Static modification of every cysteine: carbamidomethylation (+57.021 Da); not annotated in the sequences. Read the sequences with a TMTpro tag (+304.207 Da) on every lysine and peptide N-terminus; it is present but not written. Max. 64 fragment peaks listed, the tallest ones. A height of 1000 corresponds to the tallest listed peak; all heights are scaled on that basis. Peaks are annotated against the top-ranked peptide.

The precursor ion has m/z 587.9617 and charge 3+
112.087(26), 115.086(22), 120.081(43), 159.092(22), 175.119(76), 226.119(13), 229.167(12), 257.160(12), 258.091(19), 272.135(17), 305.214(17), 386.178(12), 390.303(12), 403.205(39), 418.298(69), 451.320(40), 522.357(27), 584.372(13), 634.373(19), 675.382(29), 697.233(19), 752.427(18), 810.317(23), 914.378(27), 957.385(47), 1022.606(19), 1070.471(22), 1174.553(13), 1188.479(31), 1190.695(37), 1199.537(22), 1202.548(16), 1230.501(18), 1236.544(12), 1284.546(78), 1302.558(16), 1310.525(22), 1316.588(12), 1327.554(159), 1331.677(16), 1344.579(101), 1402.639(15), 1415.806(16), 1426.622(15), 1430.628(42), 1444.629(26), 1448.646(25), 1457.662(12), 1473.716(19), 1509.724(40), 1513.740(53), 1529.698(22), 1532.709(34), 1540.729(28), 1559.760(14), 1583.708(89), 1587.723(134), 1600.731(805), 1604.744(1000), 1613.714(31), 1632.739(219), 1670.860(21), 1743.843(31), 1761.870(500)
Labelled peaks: [(175.119, "y1 +R"), (403.205, "y3 +NN"), (1344.579, "y10"), (418.298, "b1 +L"), (675.382, "b3 +PC"), (1473.716, "b9"), (272.135, "y2-NH3"), (386.178, "y3-NH3"), (697.233, "y5-NH3"), (810.317, "y6-NH3"), (957.385, "y7-NH3"), (1070.471, "y8-NH3"), (1230.501, "y9-NH3"), (1327.554, "y10-NH3"), (390.303, "a1"), (1761.870, "precursor"), (112.087, "immonium R-NH3"), (120.081, "immonium F"), (305.214, "cleaved tag")]
Best match: LPCIFICENNR and a sodium ion in place of a proton (+21.982 Da), position not fixed by the fragments
ID confidence: highly likely, 90%

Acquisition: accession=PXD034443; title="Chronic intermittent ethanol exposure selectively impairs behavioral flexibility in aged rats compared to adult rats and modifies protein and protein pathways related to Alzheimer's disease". Biological source: Rattus norvegicus. Conditions of this sample: material: hippocampus; time: aged (70 weeks old at start); tmt mix: ethanol gavage and water gavage rats; fraction: 14. Protease for the digest: trypsin. Instrument of acquisition: Q Exactive HF.